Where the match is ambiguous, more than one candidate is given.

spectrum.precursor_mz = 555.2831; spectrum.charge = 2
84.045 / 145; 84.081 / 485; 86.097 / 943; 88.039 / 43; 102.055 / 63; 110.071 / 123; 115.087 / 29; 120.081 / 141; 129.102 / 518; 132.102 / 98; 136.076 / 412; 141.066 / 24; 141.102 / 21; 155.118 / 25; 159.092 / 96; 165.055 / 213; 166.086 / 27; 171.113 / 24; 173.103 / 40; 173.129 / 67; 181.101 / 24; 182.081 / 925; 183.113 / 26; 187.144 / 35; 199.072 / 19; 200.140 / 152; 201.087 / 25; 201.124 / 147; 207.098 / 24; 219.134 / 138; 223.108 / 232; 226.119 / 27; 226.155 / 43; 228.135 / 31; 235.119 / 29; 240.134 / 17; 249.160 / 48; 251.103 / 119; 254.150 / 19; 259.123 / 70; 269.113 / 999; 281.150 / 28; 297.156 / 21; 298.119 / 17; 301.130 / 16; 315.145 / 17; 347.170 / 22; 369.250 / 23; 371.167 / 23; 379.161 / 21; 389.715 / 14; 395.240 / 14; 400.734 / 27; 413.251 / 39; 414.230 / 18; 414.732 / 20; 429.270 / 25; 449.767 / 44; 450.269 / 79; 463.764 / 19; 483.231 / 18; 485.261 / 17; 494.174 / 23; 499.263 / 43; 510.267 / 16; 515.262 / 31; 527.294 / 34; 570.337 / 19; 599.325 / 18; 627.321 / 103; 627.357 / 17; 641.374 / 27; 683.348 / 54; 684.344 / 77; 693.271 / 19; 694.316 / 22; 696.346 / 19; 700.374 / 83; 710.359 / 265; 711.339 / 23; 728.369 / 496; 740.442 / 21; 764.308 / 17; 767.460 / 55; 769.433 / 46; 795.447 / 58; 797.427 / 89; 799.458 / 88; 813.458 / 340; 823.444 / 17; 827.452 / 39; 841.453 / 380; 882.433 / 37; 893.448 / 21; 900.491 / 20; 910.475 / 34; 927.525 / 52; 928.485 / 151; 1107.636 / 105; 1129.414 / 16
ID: NIRDQTISY
Chance of being right: 0.99
Modified residues: none | Formula: C47H76N14O17 | Intensity explained: 59% | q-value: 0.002 | Protein: X-linked retinitis pigmentosa GTPase regulator (RPGR, Q92834) | Residues: 291-299 | Measured neutral mass: 1108.552 Da
Explained peaks: imm Q-17 84.045, imm L/I 86.097, imm D 88.039, imm Y 136.076, int(IS-28) 173.129, y1 182.081, int(IS-18) 183.113, a2 200.140, int(IS) 201.124, b2 228.135, y2-18 251.103, y2 269.113, b4 499.263, a5 599.325, b5 627.321, a6 700.374, b6-18 710.359, b6-17 711.339, b6 728.369, a7 813.458, b7-18 823.444, b7 841.453, y7 882.433, a8 900.491, b8-18 910.475, b8 928.485

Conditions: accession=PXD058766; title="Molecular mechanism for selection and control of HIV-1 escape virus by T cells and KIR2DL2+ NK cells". Organisms in this study: Homo sapiens and Human immunodeficiency virus 1. Sample conditions: strain: CD4.221-C*12:02; material: B lymphoblastoid cells; treatment: HIV-1 NL4-3 PolV472A infection; genotype: virus Pol V472A mutant; time: 3 days post infection; extract: HLA class I peptides (W6/32 immunoprecipitation); fraction: even fraction pool. The spectra come from peptides that were not subjected to protease digestion. The mass spectrometer used for acquisition was Q Exactive HF.